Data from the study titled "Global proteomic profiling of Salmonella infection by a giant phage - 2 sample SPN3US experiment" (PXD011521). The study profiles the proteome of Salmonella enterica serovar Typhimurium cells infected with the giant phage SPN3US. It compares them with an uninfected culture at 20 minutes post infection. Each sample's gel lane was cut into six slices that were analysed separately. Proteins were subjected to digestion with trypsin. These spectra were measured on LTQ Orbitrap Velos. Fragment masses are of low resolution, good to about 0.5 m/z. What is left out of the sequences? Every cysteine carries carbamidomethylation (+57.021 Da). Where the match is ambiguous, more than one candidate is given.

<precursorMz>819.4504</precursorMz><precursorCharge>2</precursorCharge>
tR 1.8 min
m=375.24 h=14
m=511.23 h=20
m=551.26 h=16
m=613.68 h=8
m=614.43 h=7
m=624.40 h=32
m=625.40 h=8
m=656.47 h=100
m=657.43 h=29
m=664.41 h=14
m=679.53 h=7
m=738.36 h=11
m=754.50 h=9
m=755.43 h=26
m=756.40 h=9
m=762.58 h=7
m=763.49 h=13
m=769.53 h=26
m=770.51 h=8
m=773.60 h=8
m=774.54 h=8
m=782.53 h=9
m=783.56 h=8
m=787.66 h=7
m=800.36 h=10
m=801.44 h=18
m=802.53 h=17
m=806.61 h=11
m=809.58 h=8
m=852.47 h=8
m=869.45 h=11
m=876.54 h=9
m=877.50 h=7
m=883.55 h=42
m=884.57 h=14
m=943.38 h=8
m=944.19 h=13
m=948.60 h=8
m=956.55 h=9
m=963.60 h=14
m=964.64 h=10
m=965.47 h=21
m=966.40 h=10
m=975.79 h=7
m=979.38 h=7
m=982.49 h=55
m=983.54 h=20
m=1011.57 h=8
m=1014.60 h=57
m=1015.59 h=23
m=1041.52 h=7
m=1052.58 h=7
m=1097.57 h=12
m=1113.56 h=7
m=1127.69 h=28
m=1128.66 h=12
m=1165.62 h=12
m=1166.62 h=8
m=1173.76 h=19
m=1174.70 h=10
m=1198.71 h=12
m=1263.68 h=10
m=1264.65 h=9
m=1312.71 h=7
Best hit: DPLNALMNIPAILSR [very high, 99%]
Formula: C72H124N20O21S; Calculated mass: 1636.8971 Da; Precursor error: -6.6 ppm; Precursor neutral mass: 1636.886 Da
Matched peaks: 375.24 = y3 | 511.23 = b5 | 624.40 = b6 | 625.40 = b6+i | 656.47 = y6 | 657.43 = y6+i | 738.36 = b7-NH3 | 755.43 = b7 | 756.40 = b7+i | 769.53 = y7 | 770.51 = y7+i | 852.47 = b8-NH3 | 869.45 = b8 | 883.55 = y8 | 884.57 = y8+i | 965.47 = b9-NH3 | 966.40 = b9-NH3+i | 982.49 = b9 | 983.54 = b9+i | 1014.60 = y9 | 1015.59 = y9+i | 1127.69 = y10 | 1128.66 = y10+i | 1198.71 = y11 | 1263.68 = b12 | 1264.65 = b12+i | 1312.71 = y12